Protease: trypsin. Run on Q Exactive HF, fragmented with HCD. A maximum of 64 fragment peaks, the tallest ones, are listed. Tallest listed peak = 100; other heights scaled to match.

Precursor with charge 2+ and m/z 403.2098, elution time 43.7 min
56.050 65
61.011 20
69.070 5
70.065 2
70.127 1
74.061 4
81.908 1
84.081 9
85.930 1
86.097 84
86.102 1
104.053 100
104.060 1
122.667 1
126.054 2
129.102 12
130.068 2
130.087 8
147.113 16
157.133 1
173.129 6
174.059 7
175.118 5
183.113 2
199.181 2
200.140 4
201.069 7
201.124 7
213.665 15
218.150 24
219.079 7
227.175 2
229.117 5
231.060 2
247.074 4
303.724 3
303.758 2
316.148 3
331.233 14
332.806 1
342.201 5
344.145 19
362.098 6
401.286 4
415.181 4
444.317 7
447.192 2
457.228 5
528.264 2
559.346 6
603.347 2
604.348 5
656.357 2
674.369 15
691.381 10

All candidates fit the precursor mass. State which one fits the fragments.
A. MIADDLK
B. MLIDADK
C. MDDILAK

The answer is C.

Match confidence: 99%
Peaks accounted for: y1 +K at 147.113, y2 +A at 218.150, y3 +L at 331.233, y4 +I at 444.317, y5 +D at 559.346, y6 +D at 674.369, b2 +MD at 247.074, b3 +D at 362.098, y1-H2O at 129.102, y1-NH3 at 130.087, y2-H2O at 200.140, y2-NH3 at 201.124, y6-H2O at 656.357, a2 at 219.079, int IL-CO at 199.181, int IL at 227.175, int DI at 229.117, int DD at 231.060, int DIL at 342.201, int DDI at 344.145, int DDIL at 457.228, imm(K-NH3) at 84.081, imm(L/I) at 86.097, imm(M) at 104.053